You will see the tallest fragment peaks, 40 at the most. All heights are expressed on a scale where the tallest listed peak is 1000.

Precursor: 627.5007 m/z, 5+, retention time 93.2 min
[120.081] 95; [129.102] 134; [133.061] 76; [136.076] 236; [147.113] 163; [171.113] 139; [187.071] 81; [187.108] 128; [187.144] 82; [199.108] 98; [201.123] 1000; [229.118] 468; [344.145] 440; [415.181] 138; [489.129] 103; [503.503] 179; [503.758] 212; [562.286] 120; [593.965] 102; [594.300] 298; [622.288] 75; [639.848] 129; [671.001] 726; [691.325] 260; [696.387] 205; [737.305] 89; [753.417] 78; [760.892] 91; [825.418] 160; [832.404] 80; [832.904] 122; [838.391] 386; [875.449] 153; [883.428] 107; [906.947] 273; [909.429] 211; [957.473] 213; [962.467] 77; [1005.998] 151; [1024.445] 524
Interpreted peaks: 129.102 [y1-H2O]; 136.076 [immonium Y]; 147.113 [y1]; 199.108 [b2-NH3]; 622.288 [b5]; 671.001 [y16+++]; 737.305 [b6]; 760.892 [y12++]; 825.418 [y13++]; 906.947 [y14++]; 957.473 [y15++]; 1005.998 [y16++]
Top hit: KSDQYDTADVPTYEEVTPYRRQTNEK (fairly high)
PTMs: none
Chemical formula: C134H205N37O50
Share of listed intensity explained: 29%
Source protein: MAGUK p55 subfamily member 7 (MPP7, Q5T2T1)
Protein's organism: Homo sapiens
Stretches of unproven order: K1-Y5, T7-V10, E15-E25

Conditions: The material is from Homo sapiens. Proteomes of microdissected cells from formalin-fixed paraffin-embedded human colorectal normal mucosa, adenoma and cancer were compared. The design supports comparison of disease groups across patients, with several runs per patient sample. Sample details: material: colorectal tissue, microdissected cells (FFPE); clinical group: adenoma. Cleavage enzyme: trypsin. Fragmentation: HCD.